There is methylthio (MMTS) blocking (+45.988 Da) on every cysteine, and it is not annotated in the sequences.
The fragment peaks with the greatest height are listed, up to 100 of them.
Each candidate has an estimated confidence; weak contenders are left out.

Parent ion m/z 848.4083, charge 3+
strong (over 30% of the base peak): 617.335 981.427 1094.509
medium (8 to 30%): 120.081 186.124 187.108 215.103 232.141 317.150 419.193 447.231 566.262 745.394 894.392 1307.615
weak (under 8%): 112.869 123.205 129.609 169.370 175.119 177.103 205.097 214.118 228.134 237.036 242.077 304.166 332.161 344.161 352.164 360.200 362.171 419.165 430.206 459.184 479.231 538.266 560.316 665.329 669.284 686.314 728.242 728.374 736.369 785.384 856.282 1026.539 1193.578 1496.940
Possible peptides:
- DVFGFVAGSDQLNVISCQGLSQGR (confidence 99%)
Formula: C108H171N31O36S2
Precursor mass error: +3.4 ppm
Matched intensity: 86%
Protein's organism: Mus musculus
Observed mass: 2542.203 Da
Residues the ladder does not order: D1-V2, G8-L12
Marked peaks: 981.427 is y9, 1094.509 is y10, 617.335 is y6, 120.081 is imm F, 447.231 is y4, 894.392 is y8, 419.193 is b4, 187.108 is a2, 215.103 is b2, 566.262 is b5, 745.394 is y7, 1307.615 is y12, 232.141 is y2, 186.124 is internal NV-CO, 1193.578 is y11, 538.266 is a5, 560.316 is y5, 360.200 is y3, 205.097 is internal FG, 304.166 is internal VFG, 175.119 is y1, 728.374 is y7-NH3, 228.134 is internal LN, 362.171 is b3, 352.164 is internal FGF, 177.103 is internal FG-CO, 214.118 is internal NV, 736.369 is b7, 665.329 is b6, 237.036 is internal SC, 344.161 is b3-H2O, 430.206 is y4-NH3

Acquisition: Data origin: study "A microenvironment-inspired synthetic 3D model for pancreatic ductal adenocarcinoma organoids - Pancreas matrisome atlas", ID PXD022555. Sample source (organism): Mus musculus. Atlas of the normal mouse pancreas matrisome, built to inform a synthetic 3D matrix for pancreatic ductal adenocarcinoma organoids. Extracellular matrix proteins from normal pancreata of 10 C57BL/6 mice were profiled by label-free LC-MS/MS. Digestion was done with trypsin. Instrument = Q Exactive HF-X.